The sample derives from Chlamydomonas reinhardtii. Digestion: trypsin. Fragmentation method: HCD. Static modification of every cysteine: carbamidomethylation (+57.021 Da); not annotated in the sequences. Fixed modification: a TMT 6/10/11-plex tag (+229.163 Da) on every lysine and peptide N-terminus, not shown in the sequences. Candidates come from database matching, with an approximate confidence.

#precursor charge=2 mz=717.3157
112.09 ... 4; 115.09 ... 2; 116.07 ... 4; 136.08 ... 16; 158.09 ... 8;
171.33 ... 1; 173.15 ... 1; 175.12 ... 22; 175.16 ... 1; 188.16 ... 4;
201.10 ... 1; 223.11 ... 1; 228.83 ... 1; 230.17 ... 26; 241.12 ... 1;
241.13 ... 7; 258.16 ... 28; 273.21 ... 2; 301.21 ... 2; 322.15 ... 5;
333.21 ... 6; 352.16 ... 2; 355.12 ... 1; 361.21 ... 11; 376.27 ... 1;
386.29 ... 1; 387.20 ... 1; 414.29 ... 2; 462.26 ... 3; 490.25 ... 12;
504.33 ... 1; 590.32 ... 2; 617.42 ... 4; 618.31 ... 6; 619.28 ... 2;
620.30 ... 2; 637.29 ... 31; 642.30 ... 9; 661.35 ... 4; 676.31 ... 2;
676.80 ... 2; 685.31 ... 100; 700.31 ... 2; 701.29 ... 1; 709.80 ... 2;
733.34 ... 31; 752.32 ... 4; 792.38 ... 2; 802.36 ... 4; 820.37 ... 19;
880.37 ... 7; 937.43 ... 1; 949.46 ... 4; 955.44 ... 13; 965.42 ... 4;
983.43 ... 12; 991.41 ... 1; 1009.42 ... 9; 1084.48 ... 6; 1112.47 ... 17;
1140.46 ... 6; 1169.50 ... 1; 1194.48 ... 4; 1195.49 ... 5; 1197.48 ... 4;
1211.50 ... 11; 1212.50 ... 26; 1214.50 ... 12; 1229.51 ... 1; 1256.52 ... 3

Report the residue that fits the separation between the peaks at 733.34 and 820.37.
Spacing 87.03 -> serine (S), residue mass 87.03.

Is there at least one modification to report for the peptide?
Yes, it is modified: oxidation on M8.

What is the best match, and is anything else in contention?
- MEQDSYEM[Oxidation]R (secure, 99%)

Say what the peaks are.
175.12 is y1, 322.15 is y2, 701.29 is y5, 361.21 is b1, 490.25 is b2, 618.31 is b3, 733.34 is b4, 820.37 is b5, 983.43 is b6, 1112.47 is b7, 158.09 is y1-17, 258.16 is y2-64, 387.20 is y3-64, 637.29 is y5-64, 752.32 is y6-64, 880.37 is y7-64, 1009.42 is y8-64, 802.36 is b5-18, 965.42 is b6-18, 333.21 is a1, 462.26 is a2, 590.32 is a3, 792.38 is a5, 955.44 is a6, 1084.48 is a7, 685.31 is precursor-64^2+, 112.09 is immonium R-17, 136.08 is immonium Y, 230.17 is cleaved tag